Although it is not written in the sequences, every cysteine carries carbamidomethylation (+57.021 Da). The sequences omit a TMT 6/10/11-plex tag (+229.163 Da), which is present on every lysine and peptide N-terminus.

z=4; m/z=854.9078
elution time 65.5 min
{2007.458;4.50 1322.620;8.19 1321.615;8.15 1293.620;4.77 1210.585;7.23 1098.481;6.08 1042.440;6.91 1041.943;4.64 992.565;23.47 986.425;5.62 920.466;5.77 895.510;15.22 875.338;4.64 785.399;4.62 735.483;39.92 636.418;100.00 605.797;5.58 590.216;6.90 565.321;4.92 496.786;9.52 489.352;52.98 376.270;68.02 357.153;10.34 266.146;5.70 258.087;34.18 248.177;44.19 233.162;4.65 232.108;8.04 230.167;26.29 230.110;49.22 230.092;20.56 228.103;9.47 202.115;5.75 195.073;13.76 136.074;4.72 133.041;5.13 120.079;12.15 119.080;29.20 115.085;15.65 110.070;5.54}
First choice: TQLGDCSGIGDPTHYGYSTGQPCVFIK - uncertain
Measured neutral mass: 3415.602 Da
Labelled peaks: 376.270: y1; 489.352: y2; 636.418: y3; 735.483: y4; 895.510: y5; 992.565: y6; 496.786: y6++; 230.092: int(PC-CO); 258.087: int(PC); 357.153: int(PCV); 110.070: H immonium; 120.079: F immonium; 133.041: C(cam) immonium; 136.074: Y immonium; 230.167: cleaved tag

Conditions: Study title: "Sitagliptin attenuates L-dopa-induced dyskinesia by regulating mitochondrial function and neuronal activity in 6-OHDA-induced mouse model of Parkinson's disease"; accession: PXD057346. Derived from Mus musculus. Sample conditions: run type: fraction series; material: striatum; mixed conditions: vehicle + L-dopa and sitagliptin + L-dopa; fraction: fraction 05. Proteolysis: trypsin. Run on Orbitrap Exploris 240, fragmented with HCD.